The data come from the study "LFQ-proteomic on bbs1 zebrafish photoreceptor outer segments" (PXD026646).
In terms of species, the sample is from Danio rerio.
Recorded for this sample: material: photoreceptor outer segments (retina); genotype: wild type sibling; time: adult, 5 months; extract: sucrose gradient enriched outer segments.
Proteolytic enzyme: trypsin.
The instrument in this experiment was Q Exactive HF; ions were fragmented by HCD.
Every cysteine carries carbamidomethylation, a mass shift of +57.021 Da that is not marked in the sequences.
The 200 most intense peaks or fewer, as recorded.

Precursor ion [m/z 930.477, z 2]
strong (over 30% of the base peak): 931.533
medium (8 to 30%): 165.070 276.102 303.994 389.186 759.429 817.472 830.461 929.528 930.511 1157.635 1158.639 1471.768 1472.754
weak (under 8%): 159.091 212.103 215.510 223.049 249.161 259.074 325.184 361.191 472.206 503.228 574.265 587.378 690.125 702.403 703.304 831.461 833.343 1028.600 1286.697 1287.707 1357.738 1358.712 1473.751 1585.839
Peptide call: M[Oxidation]QINAEEVVAGDLVEVK
Certainty: 99%
Not ruled out: n/a
PTMs: oxidation on M1
Elemental formula: C79H134N20O29S
Explained intensity: 42%
Protein's organism: Danio rerio
Precursor neutral mass: 1858.939 Da
Peak assignments: 212.103 b2-64, 259.074 b2-17, 276.102 b2, 361.191 a3, 389.186 b3, 503.228 b4, 574.265 b5, 587.378 y5, 702.403 y6, 703.304 b6, 759.429 y7, 830.461 y8, 831.461 y8 isotope, 1028.600 y10, 1157.635 y11, 1158.639 y11 isotope, 1286.697 y12, 1287.707 y12 isotope, 1357.738 y13, 1471.768 y14